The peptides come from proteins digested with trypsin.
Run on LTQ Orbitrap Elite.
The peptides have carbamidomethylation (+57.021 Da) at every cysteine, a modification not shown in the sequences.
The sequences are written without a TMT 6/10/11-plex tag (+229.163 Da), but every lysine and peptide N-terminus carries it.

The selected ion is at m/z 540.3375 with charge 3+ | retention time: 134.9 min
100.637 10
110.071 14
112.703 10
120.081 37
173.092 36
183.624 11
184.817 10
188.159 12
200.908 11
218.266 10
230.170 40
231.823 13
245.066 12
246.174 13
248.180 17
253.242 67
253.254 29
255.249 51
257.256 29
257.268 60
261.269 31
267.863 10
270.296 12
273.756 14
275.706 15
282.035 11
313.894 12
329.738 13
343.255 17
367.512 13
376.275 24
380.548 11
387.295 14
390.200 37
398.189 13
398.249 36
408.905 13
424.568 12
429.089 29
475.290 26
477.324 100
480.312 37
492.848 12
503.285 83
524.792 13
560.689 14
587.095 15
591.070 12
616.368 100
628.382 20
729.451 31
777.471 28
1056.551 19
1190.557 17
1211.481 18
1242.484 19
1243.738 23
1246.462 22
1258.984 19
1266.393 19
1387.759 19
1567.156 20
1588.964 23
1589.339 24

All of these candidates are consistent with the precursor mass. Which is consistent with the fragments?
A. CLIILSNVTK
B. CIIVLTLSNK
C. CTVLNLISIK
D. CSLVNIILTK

Option A, CLIILSNVTK. Matched b and y ions: 8 for A, 5 for B, 3 for C and 4 for D.

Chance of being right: 0.99
Peak annotations: 376.275 (y(1)), 477.324 (y(2)), 777.471 (y(5)), 390.200 (b(1)), 503.285 (b(2)), 616.368 (b(3)), 729.451 (b(4)), 1243.738 (b(9)), 475.290 (a(2)), 230.170 (intact tag)